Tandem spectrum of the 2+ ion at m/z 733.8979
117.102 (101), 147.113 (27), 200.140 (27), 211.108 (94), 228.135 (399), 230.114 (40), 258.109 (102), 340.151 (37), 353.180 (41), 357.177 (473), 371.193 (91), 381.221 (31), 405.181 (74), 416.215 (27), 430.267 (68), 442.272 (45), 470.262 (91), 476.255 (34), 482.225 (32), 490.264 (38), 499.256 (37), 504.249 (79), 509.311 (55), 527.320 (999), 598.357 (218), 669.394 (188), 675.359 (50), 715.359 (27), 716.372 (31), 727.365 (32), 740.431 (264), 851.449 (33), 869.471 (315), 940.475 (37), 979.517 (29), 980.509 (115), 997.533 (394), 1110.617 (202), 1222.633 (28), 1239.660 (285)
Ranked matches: {"VQEIQEAAAPPSVK": "99%"}
PTMs: none | Explained intensity: 90% | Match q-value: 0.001 | Protein: Glutaconyl-CoA decarboxylase (SAMN02745219_00415, A0A1M6BJZ0) | Location: 17-30 | Neutral mass: 1465.781 Da | Peptide ends: one end was not made by the enzyme | Order not fixed by the main ion series: V1-Q2, P11-V13
Explained peaks: {"147.113": "y1", "200.140": "a2", "211.108": "b2-NH3", "228.135": "b2", "230.114": "int(QE-CO)", "258.109": "int(QE)", "340.151": "b3-NH3", "353.180": "int(APPS)", "357.177": "b3", "371.193": "int(QEI)", "430.267": "y4", "470.262": "b4", "490.264": "y10-H2O^2+", "509.311": "y5-H2O", "527.320": "y5", "598.357": "y6", "669.394": "y7", "675.359": "y13-H2O^2+", "727.365": "b6", "740.431": "y8", "869.471": "y9", "940.475": "b9", "979.517": "y10-H2O", "980.509": "y10-NH3", "997.533": "y10", "1110.617": "y11", "1222.633": "y12-NH3", "1239.660": "y12"}

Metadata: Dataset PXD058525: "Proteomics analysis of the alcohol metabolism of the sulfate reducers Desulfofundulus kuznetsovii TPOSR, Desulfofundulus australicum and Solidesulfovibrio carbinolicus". The sample: organism: Desulfofundulus kuznetsovii; strain: TPOSR; material: cells; genotype: wild type; treatment: electron donor: lactate (control); dose: 20 mM; time: mid-exponential phase; setting: 55 °C. The sample was digested using trypsin. Tandem mass spectra were obtained on Orbitrap Exploris 480 by means of HCD fragmentation.